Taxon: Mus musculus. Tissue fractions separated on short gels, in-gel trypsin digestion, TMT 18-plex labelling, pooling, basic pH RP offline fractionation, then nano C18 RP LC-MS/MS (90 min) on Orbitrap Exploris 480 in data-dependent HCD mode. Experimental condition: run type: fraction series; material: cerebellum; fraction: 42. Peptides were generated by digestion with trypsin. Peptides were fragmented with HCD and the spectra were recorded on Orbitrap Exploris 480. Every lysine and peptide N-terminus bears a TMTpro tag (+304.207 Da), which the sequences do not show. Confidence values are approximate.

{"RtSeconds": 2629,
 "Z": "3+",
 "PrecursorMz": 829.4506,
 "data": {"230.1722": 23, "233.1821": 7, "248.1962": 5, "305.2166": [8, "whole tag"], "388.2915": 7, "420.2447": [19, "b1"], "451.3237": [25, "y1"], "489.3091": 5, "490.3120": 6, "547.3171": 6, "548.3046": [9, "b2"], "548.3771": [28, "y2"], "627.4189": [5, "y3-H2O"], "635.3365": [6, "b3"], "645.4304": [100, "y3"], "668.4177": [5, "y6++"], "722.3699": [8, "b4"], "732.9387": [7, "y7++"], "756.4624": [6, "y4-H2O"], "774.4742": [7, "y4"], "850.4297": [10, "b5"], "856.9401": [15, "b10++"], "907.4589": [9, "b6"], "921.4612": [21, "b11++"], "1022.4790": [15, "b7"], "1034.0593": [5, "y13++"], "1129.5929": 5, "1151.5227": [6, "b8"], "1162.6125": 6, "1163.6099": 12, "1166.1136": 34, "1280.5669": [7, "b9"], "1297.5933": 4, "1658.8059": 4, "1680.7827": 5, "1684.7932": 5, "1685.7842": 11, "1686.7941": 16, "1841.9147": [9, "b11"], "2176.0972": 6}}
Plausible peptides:
1. DQSSQGDEEKEPPK (very high)
Mods: only the fixed ones
Elemental formula: C87[13C]21H175N21[15N]6O38
Monoisotopic mass: 2485.3118 Da
Matched intensity: 66%
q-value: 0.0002
Residues the ladder does not order: none